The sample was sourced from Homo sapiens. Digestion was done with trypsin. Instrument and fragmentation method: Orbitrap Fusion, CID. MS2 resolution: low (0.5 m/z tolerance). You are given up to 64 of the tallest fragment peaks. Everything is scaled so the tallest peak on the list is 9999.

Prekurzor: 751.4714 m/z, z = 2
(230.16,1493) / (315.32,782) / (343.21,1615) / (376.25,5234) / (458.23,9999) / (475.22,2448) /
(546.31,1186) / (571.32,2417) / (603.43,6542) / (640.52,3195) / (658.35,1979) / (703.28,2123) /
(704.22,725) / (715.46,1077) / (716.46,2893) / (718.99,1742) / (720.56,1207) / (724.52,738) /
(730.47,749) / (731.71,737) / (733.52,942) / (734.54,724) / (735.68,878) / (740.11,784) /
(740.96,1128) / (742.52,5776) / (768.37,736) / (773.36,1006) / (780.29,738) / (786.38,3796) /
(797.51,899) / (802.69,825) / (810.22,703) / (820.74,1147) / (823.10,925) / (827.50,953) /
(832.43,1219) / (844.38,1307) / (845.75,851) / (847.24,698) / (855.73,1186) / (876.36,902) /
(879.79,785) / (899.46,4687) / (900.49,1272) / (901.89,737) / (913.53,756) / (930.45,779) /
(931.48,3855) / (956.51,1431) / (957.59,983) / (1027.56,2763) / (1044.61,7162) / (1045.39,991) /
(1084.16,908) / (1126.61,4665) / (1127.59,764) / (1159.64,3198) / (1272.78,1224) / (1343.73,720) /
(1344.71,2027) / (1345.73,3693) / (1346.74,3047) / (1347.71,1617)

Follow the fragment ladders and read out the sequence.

From precursor m/z 751.4714 and charge 2+, the neutral mass comes to 1500.928 Da.

Here is the y series, read from the C-terminus and starting from water plus a proton (19.018):
y1 376.25: +357.23 = K(+229.16)
y2 475.22: +98.97 = V
y3 546.31: +71.09 = A
y4 603.43: +57.12 = G
y5 716.46: +113.03 = L/I
y6 844.38: +127.92 = Q
y7 931.48: +87.10 = S
y8 1044.61: +113.13 = L/I
y9 1159.64: +115.03 = D
Spacing between the final y ion and MH+: 342.30 = L/I with the terminal +229.16

From a start of one proton (1.007), the b ions read from the N-terminal end:
b1 343.21: +342.20 = L/I with the terminal +229.16
b2 458.23: +115.02 = D
b3 571.32: +113.09 = L/I
b4 658.35: +87.03 = S
b5 786.38: +128.03 = Q
b6 899.46: +113.08 = L/I
b7 956.51: +57.05 = G
b8 1027.56: +71.05 = A
b9 1126.61: +99.05 = V
From the final b ion to the whole peptide (MH+ minus water): 357.31 = K(+229.16)

The peptide (tmt)-LDLSQLGAVK(tmt) is the match, with a theoretical mass of 1500.928 Da. The mass differences alone cannot distinguish L from I.

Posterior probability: 0.99
Fragment ions:
a1: 315.32
b1: 343.21
y1: 376.25
b2: 458.23
y2: 475.22
y3: 546.31
b3: 571.32
y4: 603.43
b4: 658.35
y5: 716.46
p-18^2+: 742.52
b5-18: 768.37
b5: 786.38
y6-17: 827.50
y6: 844.38
b6: 899.46
b6 isotope: 900.49
y7-18: 913.53
y7: 931.48
b7: 956.51
b7 isotope: 957.59
b8: 1027.56
y8: 1044.61
b9: 1126.61
b9 isotope: 1127.59
y9: 1159.64